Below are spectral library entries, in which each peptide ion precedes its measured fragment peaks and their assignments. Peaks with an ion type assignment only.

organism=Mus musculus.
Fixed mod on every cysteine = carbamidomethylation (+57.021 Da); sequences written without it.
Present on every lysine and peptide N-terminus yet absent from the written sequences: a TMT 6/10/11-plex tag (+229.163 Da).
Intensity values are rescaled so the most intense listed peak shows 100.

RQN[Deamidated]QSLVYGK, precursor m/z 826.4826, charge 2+
(136.076 12) = imm. Y
(230.171 100) = intact tag
(376.277 27) = y1
(386.272 19) = b1
(433.298 37) = y2
(479.270 4) = b6(2+)
(497.305 6) = b2-NH3
(514.331 7) = b2
(596.362 33) = y3
(612.332 39) = b3-NH3
(629.358 64) = b3
(695.430 14) = y4
(740.387 9) = b4-NH3
(757.417 5) = b4
(808.515 5) = y5
(817.970 22) = precursor-NH3(2+)
(895.548 8) = y6
(929.538 9) = a6
(940.507 26) = b6-NH3
(957.536 7) = b6
(1006.584 4) = y7-NH3
(1023.604 11) = y7
(1039.575 20) = b7-NH3
(1202.640 7) = b8-NH3
(1276.689 5) = b9
(1277.681 6) = b9 iso1
Confidence in the match: 0.99

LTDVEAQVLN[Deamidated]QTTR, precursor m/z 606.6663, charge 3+
(158.093 4) = y1-NH3
(175.120 13) = y1
(200.104 12) = int. AQ
(201.124 3) = int. VE-CO
(229.119 4) = int. VE
(230.171 20) = intact tag
(244.094 5) = int. N[Deamidated]Q
(259.141 5) = y2-NH3
(276.168 5) = y2
(315.260 4) = a1
(343.255 11) = b1
(360.189 3) = y3-NH3
(377.216 6) = y3
(444.304 6) = b2
(487.264 5) = y4-H2O
(488.247 6) = y4-NH3
(505.275 38) = y4
(559.331 100) = b3
(603.274 3) = y5-NH3
(620.302 31) = y5
(630.404 5) = a4
(658.400 54) = b4
(733.387 48) = y6
(759.448 12) = a5
(787.443 76) = b5
(830.486 3) = a6
(832.456 27) = y7
(858.480 21) = b6
(942.502 2) = y8-H2O
(943.489 7) = y8-NH3
(958.545 4) = a7
(960.514 6) = y8
(986.539 15) = b7
(1031.553 5) = y9
Confidence in the match: 0.99

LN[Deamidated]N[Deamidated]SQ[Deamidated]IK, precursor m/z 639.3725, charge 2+
(230.171 100) = intact tag
(315.260 12) = a1
(343.255 16) = b1
(376.276 42) = y1
(458.282 37) = b2
(489.361 16) = y2
(573.310 67) = b3
(618.405 5) = y3
(660.340 6) = b4
(705.436 58) = y4
(761.389 5) = a5
(789.385 12) = b5
(820.464 17) = y5
(935.490 8) = y6
Confidence in the match: 0.99

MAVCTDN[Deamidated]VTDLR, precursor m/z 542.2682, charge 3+
(133.043 25) = imm. C(cam)
(158.093 5) = y1-NH3
(175.120 21) = y1
(187.108 6) = int. N[Deamidated]V-CO
(189.087 3) = int. TD-CO
(201.124 6) = int. VT
(215.103 4) = int. N[Deamidated]V
(217.083 8) = int. TD
(230.171 35) = intact tag
(271.177 9) = y2-NH3
(288.204 92) = y2
(332.109 4) = int. TDN[Deamidated]
(333.216 8) = a1
(361.211 26) = b1
(403.231 7) = y3
(404.254 12) = a2
(432.249 100) = b2
(503.322 13) = a3
(504.278 23) = y4
(531.317 68) = b3
(603.347 16) = y5
(663.354 5) = a4
(691.349 9) = b4
(718.375 19) = y6
(833.403 9) = y7
(934.450 7) = y8
(1022.450 7) = b7
Confidence in the match: 0.99

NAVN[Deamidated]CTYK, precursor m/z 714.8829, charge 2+
(136.076 24) = imm. Y
(230.171 100) = intact tag
(316.219 11) = a1
(344.214 30) = b1
(376.277 35) = y1
(387.256 16) = a2
(415.251 30) = b2
(486.325 5) = a3
(514.320 13) = b3
(539.340 13) = y2
(629.348 29) = b4
(640.390 7) = y3
(761.381 5) = a5
(789.379 10) = b5
(800.419 19) = y4
(890.428 7) = b6
(915.447 13) = y5
(1014.517 6) = y6
(1085.554 6) = y7
Confidence in the match: 0.99